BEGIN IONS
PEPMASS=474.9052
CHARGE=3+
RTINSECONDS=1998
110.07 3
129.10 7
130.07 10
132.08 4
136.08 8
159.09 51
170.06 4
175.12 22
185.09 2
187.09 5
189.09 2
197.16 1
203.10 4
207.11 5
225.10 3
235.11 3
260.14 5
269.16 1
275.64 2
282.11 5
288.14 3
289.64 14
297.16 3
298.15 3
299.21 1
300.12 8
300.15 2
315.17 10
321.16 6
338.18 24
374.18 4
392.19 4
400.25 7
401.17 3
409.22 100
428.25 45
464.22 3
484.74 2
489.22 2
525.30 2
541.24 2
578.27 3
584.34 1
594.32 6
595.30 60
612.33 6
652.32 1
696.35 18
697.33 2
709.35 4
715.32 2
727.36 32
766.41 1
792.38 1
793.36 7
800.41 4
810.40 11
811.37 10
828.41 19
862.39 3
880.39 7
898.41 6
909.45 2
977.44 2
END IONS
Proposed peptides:
  KGELPSDTWAYR (0.99)
Explained intensity: 87%
Backbone bonds with an ion: 9 of 11
Protein match: Cytochrome P450 (SMACR_07502, A0A8S8ZDS4)
Organism: Sordaria macrospora
Precursor neutral mass: 1421.694 Da
Order taken from the database: K1-E3
Peaks accounted for:
136.08: imm(Y)
159.09: imm(W)
175.12: y1+
185.09: internal PS
207.11: internal AY-CO
235.11: internal AY
260.14: internal TW-CO
282.11: internal PSD-H2O
288.14: internal TW
289.64: y4-NH3++
297.16: b3-H2O+
300.12: internal PSD
300.15: internal GEL
315.17: b3+
321.16: y2-NH3+
338.18: y2+
392.19: y3-NH3+
400.25: a4+
401.17: internal PSDT
409.22: y3+
428.25: b4+
489.22: y8-H2O++
525.30: b5+
578.27: y4-NH3+
584.34: a6+
594.32: b6-H2O+
595.30: y4+
612.33: b6+
696.35: y5+
709.35: b7-H2O+
727.36: b7+
793.36: y6-H2O+
810.40: b8-H2O+
811.37: y6+
828.41: b8+
880.39: y7-H2O+
898.41: y7+
977.44: y8-H2O+

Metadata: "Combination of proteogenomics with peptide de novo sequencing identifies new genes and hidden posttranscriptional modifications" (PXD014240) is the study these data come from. The sample under study is from Sordaria macrospora. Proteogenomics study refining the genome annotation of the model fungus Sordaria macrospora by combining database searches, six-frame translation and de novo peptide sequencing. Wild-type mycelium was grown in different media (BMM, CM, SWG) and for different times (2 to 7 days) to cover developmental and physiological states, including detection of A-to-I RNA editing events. Enzyme: trypsin.